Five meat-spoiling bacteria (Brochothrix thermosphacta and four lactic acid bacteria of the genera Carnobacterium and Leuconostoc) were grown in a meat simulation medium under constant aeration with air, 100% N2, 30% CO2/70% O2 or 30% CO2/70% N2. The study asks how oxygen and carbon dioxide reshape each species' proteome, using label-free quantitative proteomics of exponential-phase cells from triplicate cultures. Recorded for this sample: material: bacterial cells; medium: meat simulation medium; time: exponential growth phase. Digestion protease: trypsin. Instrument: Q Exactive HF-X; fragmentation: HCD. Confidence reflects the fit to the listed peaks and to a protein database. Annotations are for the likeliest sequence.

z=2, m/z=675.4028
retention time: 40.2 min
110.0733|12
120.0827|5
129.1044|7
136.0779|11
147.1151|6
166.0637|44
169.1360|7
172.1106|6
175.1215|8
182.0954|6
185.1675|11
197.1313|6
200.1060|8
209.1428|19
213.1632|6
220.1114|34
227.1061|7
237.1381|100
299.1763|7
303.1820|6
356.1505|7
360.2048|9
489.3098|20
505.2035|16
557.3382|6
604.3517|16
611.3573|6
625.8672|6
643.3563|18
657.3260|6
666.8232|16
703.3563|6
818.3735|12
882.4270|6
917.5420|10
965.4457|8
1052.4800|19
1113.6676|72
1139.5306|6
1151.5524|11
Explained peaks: 147.1151 = y1 | 489.3098 = y4 | 917.5420 = y8 | 1113.6676 = y10 | 557.3382 = y10^2+ | 625.8672 = y11^2+ | 237.1381 = b2 | 129.1044 = y1-18 | 209.1428 = a2 | 169.1360 = internal PV-28 | 185.1675 = internal LV-28 | 197.1313 = internal PV | 213.1632 = internal LV | 110.0733 = imm H
Possible peptides:
1. VHPVTLVN[Deamidated]TLQK (0.80)
2. something else (0.20)